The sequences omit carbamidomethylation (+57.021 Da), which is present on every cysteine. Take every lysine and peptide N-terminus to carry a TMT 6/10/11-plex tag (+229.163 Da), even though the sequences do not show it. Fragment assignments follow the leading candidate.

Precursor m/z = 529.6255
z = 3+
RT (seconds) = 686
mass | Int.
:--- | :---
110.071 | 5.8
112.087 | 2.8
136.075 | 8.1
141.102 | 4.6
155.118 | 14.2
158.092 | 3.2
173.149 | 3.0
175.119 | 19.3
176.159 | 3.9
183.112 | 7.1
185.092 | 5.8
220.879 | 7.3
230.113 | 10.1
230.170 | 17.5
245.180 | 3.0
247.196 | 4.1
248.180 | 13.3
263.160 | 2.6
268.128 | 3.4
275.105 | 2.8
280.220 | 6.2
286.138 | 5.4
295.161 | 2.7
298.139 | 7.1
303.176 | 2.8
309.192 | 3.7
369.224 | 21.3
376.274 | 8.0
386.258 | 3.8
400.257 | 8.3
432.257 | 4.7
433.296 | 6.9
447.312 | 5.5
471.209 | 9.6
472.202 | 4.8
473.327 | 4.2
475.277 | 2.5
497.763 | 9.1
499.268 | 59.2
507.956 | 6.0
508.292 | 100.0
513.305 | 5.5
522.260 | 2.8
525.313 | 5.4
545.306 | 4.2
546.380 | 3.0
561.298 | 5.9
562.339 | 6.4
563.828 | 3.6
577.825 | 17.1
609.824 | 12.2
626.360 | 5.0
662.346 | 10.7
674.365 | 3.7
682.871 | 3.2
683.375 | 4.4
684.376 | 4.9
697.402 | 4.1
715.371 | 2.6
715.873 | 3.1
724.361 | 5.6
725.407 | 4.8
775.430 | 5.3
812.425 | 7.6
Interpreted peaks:
m/z 508.292: precursor-CH4SO^3
m/z 369.224: y3
m/z 175.119: y1
m/z 230.170: tag ion
m/z 609.824: b6^2
m/z 724.361: y6
m/z 432.257: b3^2
m/z 545.306: b5^2
m/z 158.092: y1-NH3
m/z 112.087: imm. R-NH3
Putative IDs:
1. KM(ox)EPEEPPR 90%
Modified residues: oxidation on M2; Precursor error: +0.4 ppm; Share of listed intensity explained: 34%; Bonds covered: 4 of 8; Protein: Tetratricopeptide repeat protein (E8L03_20545, A0ABX6NLP9); Residues: 146-154; Organism: Oceanidesulfovibrio marinus

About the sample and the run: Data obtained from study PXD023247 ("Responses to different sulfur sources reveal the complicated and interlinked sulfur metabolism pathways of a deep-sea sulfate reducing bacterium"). The sample under study is from Oceanidesulfovibrio marinus. The sample: run type: fraction series; strain: CS1; material: cells. Digestion enzyme: trypsin. Setup: Q Exactive Plus, HCD.